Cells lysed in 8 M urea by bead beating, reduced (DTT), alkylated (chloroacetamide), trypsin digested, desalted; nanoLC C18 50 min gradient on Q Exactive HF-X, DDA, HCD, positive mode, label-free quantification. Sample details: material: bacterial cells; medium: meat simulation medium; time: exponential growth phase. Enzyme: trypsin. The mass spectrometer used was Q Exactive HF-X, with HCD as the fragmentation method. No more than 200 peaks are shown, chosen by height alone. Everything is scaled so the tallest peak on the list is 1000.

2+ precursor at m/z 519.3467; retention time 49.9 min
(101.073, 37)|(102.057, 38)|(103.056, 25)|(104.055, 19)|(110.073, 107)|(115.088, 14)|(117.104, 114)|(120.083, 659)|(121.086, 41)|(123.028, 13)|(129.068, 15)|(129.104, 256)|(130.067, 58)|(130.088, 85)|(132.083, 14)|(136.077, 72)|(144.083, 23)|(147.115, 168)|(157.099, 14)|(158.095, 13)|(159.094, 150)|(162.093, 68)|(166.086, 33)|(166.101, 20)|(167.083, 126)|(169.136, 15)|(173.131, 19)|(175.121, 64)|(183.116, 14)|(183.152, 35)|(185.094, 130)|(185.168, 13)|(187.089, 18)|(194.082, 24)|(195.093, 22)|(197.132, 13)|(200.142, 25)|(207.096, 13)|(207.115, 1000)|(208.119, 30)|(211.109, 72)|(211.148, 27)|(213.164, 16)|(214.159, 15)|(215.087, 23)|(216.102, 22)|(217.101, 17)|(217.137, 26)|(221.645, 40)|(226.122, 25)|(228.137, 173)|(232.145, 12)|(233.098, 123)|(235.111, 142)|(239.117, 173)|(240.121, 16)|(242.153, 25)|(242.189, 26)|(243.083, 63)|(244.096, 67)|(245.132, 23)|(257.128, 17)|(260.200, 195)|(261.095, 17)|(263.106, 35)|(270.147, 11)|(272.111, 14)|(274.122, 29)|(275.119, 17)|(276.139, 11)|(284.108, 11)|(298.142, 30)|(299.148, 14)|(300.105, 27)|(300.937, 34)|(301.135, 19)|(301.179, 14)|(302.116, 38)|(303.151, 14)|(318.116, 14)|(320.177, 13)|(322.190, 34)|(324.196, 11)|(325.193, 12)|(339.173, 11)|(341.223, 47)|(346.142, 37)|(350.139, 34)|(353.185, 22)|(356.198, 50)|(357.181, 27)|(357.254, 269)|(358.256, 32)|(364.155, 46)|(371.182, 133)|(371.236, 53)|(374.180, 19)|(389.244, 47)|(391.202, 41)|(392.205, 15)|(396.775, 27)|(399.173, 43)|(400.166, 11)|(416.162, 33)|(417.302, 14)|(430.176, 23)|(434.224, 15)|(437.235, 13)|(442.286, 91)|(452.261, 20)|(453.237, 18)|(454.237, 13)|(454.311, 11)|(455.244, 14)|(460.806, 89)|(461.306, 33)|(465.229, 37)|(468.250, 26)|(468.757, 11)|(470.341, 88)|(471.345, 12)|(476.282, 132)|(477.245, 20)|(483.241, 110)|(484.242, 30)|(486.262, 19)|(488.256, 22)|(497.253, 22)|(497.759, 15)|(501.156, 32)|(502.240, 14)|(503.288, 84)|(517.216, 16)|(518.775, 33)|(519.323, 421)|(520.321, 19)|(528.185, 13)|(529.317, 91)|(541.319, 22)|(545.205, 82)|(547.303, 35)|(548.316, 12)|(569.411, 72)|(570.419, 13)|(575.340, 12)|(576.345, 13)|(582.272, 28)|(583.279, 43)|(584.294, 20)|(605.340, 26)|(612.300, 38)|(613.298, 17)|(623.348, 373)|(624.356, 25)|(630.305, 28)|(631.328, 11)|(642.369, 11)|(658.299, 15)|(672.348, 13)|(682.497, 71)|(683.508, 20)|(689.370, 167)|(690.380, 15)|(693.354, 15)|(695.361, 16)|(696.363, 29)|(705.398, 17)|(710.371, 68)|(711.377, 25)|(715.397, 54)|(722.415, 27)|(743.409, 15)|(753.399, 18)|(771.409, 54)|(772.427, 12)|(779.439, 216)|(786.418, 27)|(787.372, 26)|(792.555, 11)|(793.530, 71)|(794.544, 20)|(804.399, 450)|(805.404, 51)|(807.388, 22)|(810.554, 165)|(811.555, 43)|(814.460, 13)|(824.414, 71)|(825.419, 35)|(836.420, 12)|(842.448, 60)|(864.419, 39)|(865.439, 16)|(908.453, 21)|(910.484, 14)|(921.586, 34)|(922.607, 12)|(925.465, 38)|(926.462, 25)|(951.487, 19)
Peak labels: 147.12: y1, 260.20: y2, 357.25: y3, 470.34: y4, 569.41: y5, 682.50: y6, 810.55: y7, 228.14: b2, 356.20: b3, 129.10: y1-H2O, 130.09: y1-NH3, 242.19: y2-H2O, 793.53: y7-NH3, 921.59: y8-NH3, 211.11: b2-NH3, 339.17: b3-NH3, 452.26: b4-NH3, 200.14: a2, 101.07: immonium Q, 358.26: y3+i, 471.35: y4+i, 570.42: y5+i, 811.56: y7+i
Plausible peptides:
- VQQLVLPIK | 0.99
Modified residues: none | Elemental formula: C49H88N12O12 | Error: +13.8 ppm | Explained intensity: 18% | Bond coverage: 7 of 8 | Source protein: Integrase/recombinase plasmid associated, putative (C122C_1077, A0ABM9V5E7) | Protein positions: 2-10 | Observed mass: 1036.679 Da | Stretches of unproven order: V1-Q2
Probable second peptide in the scan: EMGVFSELK (2+), giving 261.10: b2, 318.12: b3, 389.24: y3, 623.35: y5, 722.42: y6, 779.44: y7, 910.48: y8